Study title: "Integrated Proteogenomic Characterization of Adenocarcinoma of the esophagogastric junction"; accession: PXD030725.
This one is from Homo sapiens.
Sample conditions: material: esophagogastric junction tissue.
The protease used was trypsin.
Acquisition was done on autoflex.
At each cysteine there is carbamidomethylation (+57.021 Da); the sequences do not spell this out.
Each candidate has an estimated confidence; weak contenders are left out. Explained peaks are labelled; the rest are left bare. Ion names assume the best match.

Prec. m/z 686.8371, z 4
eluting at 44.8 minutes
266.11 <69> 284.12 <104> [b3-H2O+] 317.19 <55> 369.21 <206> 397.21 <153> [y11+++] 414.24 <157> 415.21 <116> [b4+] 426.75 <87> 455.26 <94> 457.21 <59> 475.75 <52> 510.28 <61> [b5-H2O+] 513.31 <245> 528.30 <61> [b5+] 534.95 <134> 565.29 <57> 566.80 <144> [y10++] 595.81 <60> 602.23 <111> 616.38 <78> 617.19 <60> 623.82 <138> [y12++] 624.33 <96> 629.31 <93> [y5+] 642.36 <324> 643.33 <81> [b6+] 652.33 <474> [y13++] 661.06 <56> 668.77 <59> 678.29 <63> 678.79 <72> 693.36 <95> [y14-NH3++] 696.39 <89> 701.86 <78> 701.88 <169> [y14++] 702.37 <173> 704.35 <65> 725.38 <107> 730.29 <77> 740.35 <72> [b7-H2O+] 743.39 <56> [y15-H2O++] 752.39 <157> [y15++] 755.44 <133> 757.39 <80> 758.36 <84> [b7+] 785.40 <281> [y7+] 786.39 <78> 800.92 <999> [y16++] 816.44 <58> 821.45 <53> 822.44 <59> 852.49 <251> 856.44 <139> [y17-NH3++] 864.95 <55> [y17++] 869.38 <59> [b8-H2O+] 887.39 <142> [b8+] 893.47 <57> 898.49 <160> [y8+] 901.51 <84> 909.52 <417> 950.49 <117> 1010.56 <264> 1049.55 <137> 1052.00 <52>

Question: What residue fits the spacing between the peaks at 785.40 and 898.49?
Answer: The interval measures 113.09 and matches leucine or isoleucine (L/I), residue mass 113.08.

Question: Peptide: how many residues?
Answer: 26 residues in total.

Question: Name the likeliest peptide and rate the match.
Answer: ETAILDDEEQPTVGGGPHLGVYPGHR
Chance of being right: 99%

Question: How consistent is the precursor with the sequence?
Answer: A theoretical m/z of 686.8373 puts the error at -0.3 ppm.

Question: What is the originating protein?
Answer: Tensin-2 (TNS2, Q63HR2), residues 560 to 585.